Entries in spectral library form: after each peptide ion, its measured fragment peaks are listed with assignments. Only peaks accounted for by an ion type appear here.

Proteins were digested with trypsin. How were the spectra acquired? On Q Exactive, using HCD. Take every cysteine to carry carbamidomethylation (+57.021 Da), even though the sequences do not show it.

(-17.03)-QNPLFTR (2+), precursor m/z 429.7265
70.07	999	Imm-P
74.06	188	Imm-T
84.05	199	a1
86.10	819	Imm-L/I
101.07	53	Imm-Q
112.09	67	Imm-R-NH3
120.08	454	Imm-F
158.09	63	y1-NH3
175.12	407	y1
183.15	256	int(PL-CO)
209.06	110	b2-NH3
211.14	110	int(PL)
226.08	83	b2
276.17	287	y2
295.14	101	a3
317.19	431	y5 2+
323.13	271	b3
423.23	598	y3
536.32	187	y4
633.37	144	y5
Probability correct: 0.99

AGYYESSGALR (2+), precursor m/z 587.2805
86.10	47	Imm-L/I
129.07	29	b2
136.08	999	Imm-Y
175.12	87	y1
193.10	25	int(GY-CO)
221.09	25	int(GY)
292.13	216	b3
299.14	134	int(YY-CO)
327.13	41	int(YY)
416.26	73	y4
432.71	10	y8-H2O 2+
503.29	135	y5
572.31	13	y6-H2O
578.27	14	prec-H2O 2+
590.33	389	y6
701.36	67	y7-H2O
719.37	465	y7
864.42	28	y8-H2O
882.43	388	y8
1045.49	27	y9
1102.51	12	y10
Probability correct: 0.99

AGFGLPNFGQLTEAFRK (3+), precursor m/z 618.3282
129.07	27	b2
143.12	86	int(GL-CO)
171.11	34	int(GL)
177.10	36	int(GF-CO)
184.11	23	int(PN-CO)
205.10	80	int(GF)
212.10	154	int(PN)
261.16	20	y4 2+
262.12	87	int(NF)
276.13	31	b3
299.17	24	int(GQL)
303.21	20	y2
305.16	40	a4
318.18	46	int(FGL)
333.16	122	b4
359.17	53	int(PNF)
375.20	20	int(GFGL)
416.19	20	int(PNFG)
418.24	194	a5
446.24	39	b5
521.32	55	y4
525.29	21	y9 2+
544.25	35	int(PNFGQ)
598.82	38	y10 2+
650.37	60	y5
655.85	52	y11 2+
657.33	30	b7
695.36	29	y12-H2O 2+
695.86	102	y12-NH3 2+
704.37	999	y12 2+
751.41	118	y6
760.91	53	y13 2+
789.43	97	y14 2+
862.96	21	y15 2+
864.49	89	y7
992.56	31	y8
1049.57	132	y9
1196.64	89	y10
1310.69	30	y11
Probability correct: 0.99

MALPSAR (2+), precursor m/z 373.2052
70.07	152	Imm-P
86.10	999	Imm-L/I
104.05	277	Imm-M
112.09	12	Imm-R-NH3
158.09	16	y1-NH3
159.08	37	int(SA)
175.09	388	a2
175.12	228	y1
203.08	585	b2
215.62	191	y4 2+
272.17	69	y5 2+
316.17	77	b3
333.19	53	y3
412.23	30	y4-H2O
430.24	834	y4
543.33	237	y5
614.36	201	y6
Probability correct: 0.99